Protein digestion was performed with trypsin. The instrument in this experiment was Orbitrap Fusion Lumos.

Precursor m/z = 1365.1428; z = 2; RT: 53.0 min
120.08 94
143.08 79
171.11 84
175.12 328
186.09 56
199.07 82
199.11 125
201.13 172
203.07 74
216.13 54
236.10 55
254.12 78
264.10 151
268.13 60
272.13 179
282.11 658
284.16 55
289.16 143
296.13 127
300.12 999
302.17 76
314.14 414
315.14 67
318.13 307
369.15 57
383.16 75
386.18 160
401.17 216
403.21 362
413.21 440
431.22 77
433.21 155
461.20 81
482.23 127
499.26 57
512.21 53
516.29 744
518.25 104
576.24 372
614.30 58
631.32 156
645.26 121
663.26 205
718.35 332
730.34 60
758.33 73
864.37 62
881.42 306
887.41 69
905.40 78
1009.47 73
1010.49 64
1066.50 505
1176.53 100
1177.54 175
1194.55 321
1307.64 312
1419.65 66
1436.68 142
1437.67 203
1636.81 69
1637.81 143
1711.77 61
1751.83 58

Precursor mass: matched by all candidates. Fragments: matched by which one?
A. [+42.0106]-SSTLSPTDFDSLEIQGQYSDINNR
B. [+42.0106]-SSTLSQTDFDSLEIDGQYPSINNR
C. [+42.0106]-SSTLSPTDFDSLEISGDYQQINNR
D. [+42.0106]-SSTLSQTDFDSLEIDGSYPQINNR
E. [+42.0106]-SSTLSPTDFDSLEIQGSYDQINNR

Final answer: A, [+42.0106]-SSTLSPTDFDSLEIQGQYSDINNR.

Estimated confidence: 99%
Marked peaks:
300.12	b3-H2O
516.29	y4
1066.50	y9
413.21	b4-H2O
314.14	int PTD
576.24	int PTDFD
403.21	y3
718.35	y6
175.12	y1
1194.55	y10
1307.64	y11
318.13	b3
881.42	y7
401.17	int SPTD
272.13	y2-NH3
1177.54	y10-NH3
201.13	int LS
386.18	y3-NH3
631.32	y5
289.16	y2
1436.68	y12
296.13	int PTD-H2O
199.11	int PT
518.25	b5
1176.53	y10-H2O
120.08	immonium F
171.11	int PT-CO
199.07	b2-H2O
461.20	int PTDF
431.22	b4
302.17	int STL
203.07	int DS
1009.47	y8
1636.81	y14
1419.65	y12-NH3
614.30	y5-NH3
1751.83	y15
499.26	y4-NH3
186.09	int QG
284.16	int STL-H2O